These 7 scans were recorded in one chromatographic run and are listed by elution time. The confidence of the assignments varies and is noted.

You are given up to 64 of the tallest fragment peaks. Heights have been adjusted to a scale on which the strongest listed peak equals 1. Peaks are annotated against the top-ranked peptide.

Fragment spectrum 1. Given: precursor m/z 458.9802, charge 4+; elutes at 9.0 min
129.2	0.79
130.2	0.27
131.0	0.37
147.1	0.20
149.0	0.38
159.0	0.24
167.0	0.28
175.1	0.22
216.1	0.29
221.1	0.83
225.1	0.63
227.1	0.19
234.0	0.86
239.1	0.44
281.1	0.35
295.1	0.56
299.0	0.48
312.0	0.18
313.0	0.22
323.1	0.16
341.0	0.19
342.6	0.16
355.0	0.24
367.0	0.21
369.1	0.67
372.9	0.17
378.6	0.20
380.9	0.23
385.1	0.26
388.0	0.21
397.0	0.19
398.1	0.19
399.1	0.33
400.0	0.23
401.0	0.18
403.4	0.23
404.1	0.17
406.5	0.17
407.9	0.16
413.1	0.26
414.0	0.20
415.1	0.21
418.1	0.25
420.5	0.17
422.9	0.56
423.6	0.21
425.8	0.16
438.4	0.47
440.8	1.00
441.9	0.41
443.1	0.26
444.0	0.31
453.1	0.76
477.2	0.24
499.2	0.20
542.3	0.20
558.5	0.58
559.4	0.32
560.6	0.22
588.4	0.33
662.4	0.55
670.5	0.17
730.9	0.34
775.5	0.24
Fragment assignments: 147.1 (y1+) | 234.0 (y2+) | 477.2 (y5+) | 662.4 (y7+) | 775.5 (y8+) | 558.5 (y11++) | 730.9 (y14++) | 159.0 (b2+) | 453.1 (b13+++) | 216.1 (y2-H2O+) | 131.0 (a2+)
Best candidate: ASSQTKDPDKIGQAGN[Deamidated]SK
ID confidence: almost certain
Monoisotopic mass: 1831.8912 Da; Explained intensity: 22%; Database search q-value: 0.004; Species: Methylorubrum extorquens; Order taken from the database: A1-S2, S3-Q4, T5-D7, P8-K10, G12-Q13, A14-N16

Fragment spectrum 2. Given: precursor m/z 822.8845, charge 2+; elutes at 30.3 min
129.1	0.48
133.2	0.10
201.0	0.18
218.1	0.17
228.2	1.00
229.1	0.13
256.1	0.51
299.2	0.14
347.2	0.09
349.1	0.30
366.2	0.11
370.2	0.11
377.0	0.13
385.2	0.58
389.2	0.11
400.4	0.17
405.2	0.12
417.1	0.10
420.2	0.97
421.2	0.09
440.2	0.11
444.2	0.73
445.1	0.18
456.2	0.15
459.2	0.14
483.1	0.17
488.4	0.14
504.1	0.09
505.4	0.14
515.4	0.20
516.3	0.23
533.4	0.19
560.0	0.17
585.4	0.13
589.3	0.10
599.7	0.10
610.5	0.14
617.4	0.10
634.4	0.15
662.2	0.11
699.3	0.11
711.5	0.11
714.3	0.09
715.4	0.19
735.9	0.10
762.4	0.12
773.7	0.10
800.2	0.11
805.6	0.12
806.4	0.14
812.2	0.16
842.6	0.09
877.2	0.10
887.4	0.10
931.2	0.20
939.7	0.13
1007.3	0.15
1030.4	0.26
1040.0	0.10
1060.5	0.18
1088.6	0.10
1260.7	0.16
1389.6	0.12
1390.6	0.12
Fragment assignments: 218.1 (y2+) | 347.2 (y3+) | 444.2 (y4+) | 515.4 (y5+) | 715.4 (y7+) | 1060.5 (y10+) | 1260.7 (y12+) | 1389.6 (y13+) | 256.1 (b2+) | 385.2 (b3+) | 456.2 (b4+) | 585.4 (b5+) | 714.3 (b6+) | 201.0 (y2-NH3+) | 349.1 (y7-H2O++) | 129.1 (a1+) | 228.2 (a2+) | 445.1 (y4+ iso1) | 1390.6 (y13+ iso1)
Best candidate: [Carbamidomethyl]-VVEAEESEEAAPEAK
ID confidence: more likely than not

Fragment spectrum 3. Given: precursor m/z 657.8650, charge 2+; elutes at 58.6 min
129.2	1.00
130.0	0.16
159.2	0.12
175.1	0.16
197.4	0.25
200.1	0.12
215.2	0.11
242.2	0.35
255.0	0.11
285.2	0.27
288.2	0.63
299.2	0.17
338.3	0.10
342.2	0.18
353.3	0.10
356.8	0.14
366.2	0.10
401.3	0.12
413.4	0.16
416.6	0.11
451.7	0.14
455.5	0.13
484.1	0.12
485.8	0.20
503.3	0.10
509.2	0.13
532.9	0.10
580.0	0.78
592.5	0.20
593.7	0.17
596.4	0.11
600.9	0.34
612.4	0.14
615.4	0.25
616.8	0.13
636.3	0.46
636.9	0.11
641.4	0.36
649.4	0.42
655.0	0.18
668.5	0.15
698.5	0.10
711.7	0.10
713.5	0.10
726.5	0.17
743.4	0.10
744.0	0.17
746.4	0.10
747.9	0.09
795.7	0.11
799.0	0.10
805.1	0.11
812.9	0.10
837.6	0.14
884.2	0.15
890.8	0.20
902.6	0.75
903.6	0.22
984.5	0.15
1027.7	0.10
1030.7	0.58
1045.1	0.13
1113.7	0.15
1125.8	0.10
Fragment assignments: 175.1 (y1+) | 288.2 (y2+) | 902.6 (y8+) | 1030.7 (y10+) | 580.0 (y11++) | 285.2 (b2+) | 342.2 (b3+) | 129.2 (a1+) | 903.6 (y8+ iso1)
Best candidate: [Carbamyl]-LKGAPVMATDLR
ID confidence: more likely than not
Other possibilities: LK[Carbamyl]GAPVMATDLR, less likely
The fragments leave the site open.
Species: Methylorubrum extorquens

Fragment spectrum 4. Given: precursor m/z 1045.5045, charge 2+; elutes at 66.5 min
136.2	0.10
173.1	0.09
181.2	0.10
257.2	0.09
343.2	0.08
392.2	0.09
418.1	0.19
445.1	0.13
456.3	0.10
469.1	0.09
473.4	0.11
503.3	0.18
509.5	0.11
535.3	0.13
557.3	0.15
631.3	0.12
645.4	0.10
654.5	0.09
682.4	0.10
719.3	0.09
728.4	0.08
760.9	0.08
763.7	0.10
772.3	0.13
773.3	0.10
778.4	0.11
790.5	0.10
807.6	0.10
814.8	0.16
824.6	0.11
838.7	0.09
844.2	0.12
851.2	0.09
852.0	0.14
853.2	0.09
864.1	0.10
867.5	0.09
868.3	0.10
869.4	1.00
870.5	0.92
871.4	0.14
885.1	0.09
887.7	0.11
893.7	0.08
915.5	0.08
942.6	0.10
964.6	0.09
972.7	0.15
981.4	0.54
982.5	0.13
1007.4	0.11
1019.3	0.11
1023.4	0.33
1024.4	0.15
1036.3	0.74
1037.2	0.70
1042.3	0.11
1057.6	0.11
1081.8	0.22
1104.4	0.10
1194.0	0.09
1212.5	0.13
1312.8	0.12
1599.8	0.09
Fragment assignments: 418.1 (y4+) | 772.3 (y8+) | 869.4 (y9+) | 982.5 (y10+) | 1212.5 (y12+) | 864.1 (y16++) | 778.4 (b7+) | 1036.3 (p-H2O++)
Best candidate: FGTGQTWVETIPPAGEGGER with an M+1 precursor
ID confidence: highly likely
Monoisotopic mass: 2087.9912 Da; Explained intensity: 24%; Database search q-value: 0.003; Species: Methylorubrum extorquens; Order taken from the database: F1-G4, Q5-W7, E9-T10, P13-E16, G17-R20

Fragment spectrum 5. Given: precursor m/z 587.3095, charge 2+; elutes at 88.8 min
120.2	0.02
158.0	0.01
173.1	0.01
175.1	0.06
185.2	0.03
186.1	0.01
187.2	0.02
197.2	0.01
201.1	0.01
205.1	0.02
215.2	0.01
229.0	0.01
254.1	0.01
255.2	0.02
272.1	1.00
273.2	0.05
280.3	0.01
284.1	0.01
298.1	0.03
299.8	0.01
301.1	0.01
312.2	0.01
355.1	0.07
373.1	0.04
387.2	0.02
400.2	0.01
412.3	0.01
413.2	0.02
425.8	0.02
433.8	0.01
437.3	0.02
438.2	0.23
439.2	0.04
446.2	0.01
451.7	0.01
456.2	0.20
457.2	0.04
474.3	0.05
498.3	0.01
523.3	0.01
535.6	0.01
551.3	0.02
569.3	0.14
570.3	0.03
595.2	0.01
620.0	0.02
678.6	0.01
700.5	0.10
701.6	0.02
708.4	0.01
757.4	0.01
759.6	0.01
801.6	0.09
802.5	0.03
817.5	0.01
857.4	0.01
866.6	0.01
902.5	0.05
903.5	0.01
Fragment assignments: 175.1 (y1+) | 387.2 (y3+) | 700.5 (y6+) | 801.6 (y7+) | 373.1 (b3+) | 355.1 (b3-H2O+) | 272.1 (b2+ or y2+) | 456.2 (b4-H2O+ or y4-H2O+) | 569.3 (b5-H2O+ or y5-H2O+) | 701.6 (y6+ iso1) | 802.5 (y7+ iso1)
Best candidate: [Carbamyl]-DITTLLSDPR
ID confidence: highly likely
Monoisotopic mass: 1172.6037 Da; Explained intensity: 62%; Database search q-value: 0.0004; Species: Methylorubrum extorquens; Order taken from the database: D1-T3, L5-S7, D8-P9

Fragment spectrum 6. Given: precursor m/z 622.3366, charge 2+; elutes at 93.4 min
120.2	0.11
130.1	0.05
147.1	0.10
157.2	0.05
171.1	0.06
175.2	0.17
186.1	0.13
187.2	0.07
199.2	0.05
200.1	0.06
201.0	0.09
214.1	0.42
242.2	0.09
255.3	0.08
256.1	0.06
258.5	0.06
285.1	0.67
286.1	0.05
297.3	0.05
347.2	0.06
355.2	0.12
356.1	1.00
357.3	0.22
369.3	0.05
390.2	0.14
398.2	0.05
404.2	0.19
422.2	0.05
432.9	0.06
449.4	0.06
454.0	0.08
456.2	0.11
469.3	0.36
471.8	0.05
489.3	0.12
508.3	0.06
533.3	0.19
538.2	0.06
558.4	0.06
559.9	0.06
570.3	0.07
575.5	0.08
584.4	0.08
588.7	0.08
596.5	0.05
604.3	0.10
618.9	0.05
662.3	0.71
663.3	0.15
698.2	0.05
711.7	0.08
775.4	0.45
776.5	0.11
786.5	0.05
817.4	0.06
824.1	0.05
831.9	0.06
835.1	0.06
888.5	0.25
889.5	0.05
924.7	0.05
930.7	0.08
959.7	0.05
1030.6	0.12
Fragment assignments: 175.2 (y1+) | 347.2 (y3+) | 404.2 (y4+) | 533.3 (y5+) | 662.3 (y6+) | 775.4 (y7+) | 888.5 (y8+) | 959.7 (y9+) | 1030.6 (y10+) | 214.1 (b2+) | 285.1 (b3+) | 356.1 (b4+) | 469.3 (b5+) | 157.2 (y1-H2O+) | 186.1 (a2+) | 357.3 (b4+ iso1) | 663.3 (y6+ iso1) | 776.5 (y7+ iso1) | 889.5 (y8+ iso1)
Best candidate: [Carbamyl]-AVAALIEEGTAR
ID confidence: highly likely
Monoisotopic mass: 1242.6568 Da; Explained intensity: 63%; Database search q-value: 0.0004; Order taken from the database: A1-V2, T10-A11

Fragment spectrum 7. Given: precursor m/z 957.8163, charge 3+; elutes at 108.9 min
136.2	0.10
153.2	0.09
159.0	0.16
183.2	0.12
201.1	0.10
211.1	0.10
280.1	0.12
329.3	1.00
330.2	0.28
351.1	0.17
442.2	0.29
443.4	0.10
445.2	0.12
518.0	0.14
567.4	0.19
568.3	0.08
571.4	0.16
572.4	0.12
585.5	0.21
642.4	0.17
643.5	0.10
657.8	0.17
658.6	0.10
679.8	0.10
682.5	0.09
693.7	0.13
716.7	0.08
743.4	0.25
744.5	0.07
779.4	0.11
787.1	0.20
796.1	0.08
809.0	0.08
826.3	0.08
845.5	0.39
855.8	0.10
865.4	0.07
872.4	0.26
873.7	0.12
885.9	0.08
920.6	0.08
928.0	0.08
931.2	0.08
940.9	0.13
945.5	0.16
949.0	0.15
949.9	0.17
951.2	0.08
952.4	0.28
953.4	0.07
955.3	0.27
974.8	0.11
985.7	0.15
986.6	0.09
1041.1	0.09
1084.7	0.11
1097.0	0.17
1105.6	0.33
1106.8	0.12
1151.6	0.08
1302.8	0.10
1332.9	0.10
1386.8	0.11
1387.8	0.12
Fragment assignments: 329.3 (y3+) | 442.2 (y4+) | 571.4 (y5+) | 642.4 (y6+) | 743.4 (y7+) | 872.4 (y8+) | 985.7 (y9+) | 1084.7 (y10+) | 280.1 (b2+) | 351.1 (b3+) | 1151.6 (b11+) | 657.8 (b12++) | 693.7 (b13++) | 153.2 (a1+) | 779.4 (b7+ or y14++) | 136.2 (Y immonium) | 159.0 (W immonium) | 443.4 (y4+ iso1) | 744.5 (y7+ iso1) | 986.6 (y9+ iso1)
Best candidate: [Carbamyl]-HVAPLFAGDTVYAWSEVLETAELPGR
ID confidence: more likely than not

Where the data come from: The sample derives from Methylorubrum extorquens PA1. The sample: strain: PA1; material: bacterial cells. Proteolysis was carried out with trypsin. Instrument = Orbitrap Fusion; fragmentation = HCD. Fragments were measured at unit resolution, so match them within 0.5 m/z.